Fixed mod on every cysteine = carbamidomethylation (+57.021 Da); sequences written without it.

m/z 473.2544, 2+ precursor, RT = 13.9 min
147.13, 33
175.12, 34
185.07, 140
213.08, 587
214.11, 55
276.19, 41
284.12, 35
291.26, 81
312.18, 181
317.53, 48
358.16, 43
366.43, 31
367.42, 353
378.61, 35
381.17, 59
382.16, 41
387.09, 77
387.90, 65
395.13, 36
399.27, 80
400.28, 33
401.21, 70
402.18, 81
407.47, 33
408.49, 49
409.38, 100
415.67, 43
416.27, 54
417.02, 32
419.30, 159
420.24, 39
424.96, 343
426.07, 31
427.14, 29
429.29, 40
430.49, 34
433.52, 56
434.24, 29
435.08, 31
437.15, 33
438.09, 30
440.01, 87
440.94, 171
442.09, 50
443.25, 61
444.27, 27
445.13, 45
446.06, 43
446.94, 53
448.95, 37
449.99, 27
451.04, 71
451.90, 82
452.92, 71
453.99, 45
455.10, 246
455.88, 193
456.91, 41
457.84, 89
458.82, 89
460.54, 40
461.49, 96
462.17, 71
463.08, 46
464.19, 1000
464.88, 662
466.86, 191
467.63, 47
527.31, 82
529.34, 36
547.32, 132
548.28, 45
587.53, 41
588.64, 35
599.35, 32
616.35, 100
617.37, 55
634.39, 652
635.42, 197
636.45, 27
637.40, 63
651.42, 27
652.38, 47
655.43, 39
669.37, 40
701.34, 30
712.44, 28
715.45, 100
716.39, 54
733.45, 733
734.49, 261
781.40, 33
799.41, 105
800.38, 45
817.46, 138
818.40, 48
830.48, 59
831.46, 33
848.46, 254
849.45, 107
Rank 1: PDVSKQGSK
Confidence: secure, 99%
Mods: none
Molecular formula: C39H68N12O15
Theoretical neutral mass: 944.4927 Da
Precursor error: +1.6 ppm
Cleavages seen: 8 of 8
Precursor neutral mass: 944.494 Da
Residues the ladder does not order: none
Identified fragments: 147.13: y1; 185.07: a2; 213.08: b2; 284.12: a3; 291.26: y3; 312.18: b3; 367.42: y7^2+; 381.17: b4-H2O; 399.27: b4; 401.21: y4-H2O; 402.18: y4-NH3; 419.30: y4; 420.24: y4 iso1; 424.96: y8^2+; 464.19: prec-H2O^2+; 527.31: b5; 529.34: y5-H2O; 547.32: y5; 548.28: y5 iso1; 616.35: y6-H2O; 634.39: y6; 635.42: y6 iso1; 637.40: b6-H2O; 655.43: b6; 712.44: b7; 715.45: y7-H2O; 733.45: y7; 734.49: y7 iso1; 781.40: b8-H2O; 799.41: b8; 800.38: b8 iso1; 830.48: y8-H2O; 848.46: y8; 849.45: y8 iso1

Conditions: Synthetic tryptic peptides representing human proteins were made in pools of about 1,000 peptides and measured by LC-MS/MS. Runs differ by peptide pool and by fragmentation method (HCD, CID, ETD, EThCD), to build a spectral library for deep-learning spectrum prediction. Experimental condition: run type: standard; material: synthetic tryptic peptide pool. Fragmentation was carried out by CID, with Orbitrap Fusion ETD as the instrument. Fragment m/z values are accurate only to about 0.5. Origin: chemical peptide synthesis.